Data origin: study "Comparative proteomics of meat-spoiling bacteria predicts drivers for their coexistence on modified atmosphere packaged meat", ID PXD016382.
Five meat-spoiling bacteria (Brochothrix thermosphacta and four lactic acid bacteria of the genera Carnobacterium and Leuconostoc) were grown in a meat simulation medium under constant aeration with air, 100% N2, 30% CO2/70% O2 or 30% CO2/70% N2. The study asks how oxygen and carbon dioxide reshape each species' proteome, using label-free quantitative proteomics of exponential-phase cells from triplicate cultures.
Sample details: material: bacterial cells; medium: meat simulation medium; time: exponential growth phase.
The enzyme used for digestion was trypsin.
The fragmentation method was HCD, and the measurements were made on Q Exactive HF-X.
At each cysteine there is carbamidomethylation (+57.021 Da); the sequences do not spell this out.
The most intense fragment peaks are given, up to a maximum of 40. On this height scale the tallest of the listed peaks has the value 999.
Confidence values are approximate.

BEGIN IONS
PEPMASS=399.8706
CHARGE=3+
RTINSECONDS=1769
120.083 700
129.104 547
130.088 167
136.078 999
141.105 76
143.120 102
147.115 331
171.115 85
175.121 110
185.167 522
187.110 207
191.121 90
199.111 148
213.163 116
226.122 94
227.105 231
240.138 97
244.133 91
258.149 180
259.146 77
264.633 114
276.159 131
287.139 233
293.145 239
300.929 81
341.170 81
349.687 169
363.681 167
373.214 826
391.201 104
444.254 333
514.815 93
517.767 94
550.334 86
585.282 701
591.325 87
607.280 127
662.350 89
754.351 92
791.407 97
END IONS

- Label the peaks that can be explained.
  120.083	imm. F
129.104	y1-H2O
130.088	y1-NH3
136.078	imm. Y
147.115	y1
187.110	y3^2
199.111	internal PE-CO
227.105	internal PE
244.133	internal DK
258.149	y2-H2O
276.159	y2
373.214	y3
444.254	y4
517.767	y9^2
591.325	y5
607.280	b5
754.351	b6
791.407	y7

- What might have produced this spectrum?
  YDKEAFAPEK - firm, 99%

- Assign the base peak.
  The peak at m/z 136.078 belongs to imm. Y, i.e. the immonium ion of tyrosine.